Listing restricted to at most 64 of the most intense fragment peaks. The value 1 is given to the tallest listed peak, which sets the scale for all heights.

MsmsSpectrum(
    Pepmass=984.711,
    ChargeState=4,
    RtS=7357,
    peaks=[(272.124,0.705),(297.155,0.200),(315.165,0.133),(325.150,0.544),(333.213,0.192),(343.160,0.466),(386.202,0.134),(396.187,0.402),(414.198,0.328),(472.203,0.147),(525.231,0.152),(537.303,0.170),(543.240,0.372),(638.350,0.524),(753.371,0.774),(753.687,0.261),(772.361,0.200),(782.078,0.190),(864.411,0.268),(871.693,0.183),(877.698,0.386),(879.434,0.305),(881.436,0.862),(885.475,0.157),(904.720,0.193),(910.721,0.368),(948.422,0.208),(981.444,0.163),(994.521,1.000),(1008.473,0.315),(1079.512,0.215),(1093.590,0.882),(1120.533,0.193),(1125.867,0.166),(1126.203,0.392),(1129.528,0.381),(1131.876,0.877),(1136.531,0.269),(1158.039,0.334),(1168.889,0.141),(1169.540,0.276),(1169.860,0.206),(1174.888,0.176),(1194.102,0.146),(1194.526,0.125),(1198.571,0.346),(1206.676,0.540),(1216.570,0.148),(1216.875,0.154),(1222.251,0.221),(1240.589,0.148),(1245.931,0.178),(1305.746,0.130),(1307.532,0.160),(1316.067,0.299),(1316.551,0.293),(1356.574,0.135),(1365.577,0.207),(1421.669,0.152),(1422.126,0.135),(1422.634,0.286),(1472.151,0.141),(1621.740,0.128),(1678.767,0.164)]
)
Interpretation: EAAAAEPPRENGLDEAGPGDETTGQEVIVIQDTGFSVK with a potassium ion in place of a proton (+37.956 Da); the site is not settled
Probability: 40%
Runners-up: none
Measured neutral mass: 3934.815 Da
Ions assigned:
333.213,y3
537.303,y5
638.350,y6
753.371,y7
881.436,y8
994.521,y9
1093.590,y10
1206.676,y11
1305.746,y12
1129.528,y21++
1158.039,y22++
1131.876,y32+++
1174.888,y33+++
1198.571,y34+++
1222.251,y35+++
1245.931,y36+++
272.124,b3
343.160,b4
414.198,b5
543.240,b6
1136.531,b11
1421.669,b14
1621.740,b16
1678.767,b17
1316.067,b26++
1365.577,b27++
1422.126,b28++
864.411,y8-NH3
1120.533,y21-H2O++
325.150,b4-H2O
396.187,b5-H2O
525.231,b6-H2O
1307.532,b26-NH3++
1356.574,b27-H2O++
315.165,a4
386.202,a5
1422.634,b28++ isotope

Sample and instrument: The study covers Homo sapiens and Mus musculus. Proteolysis: trypsin. Which instrument? Q Exactive.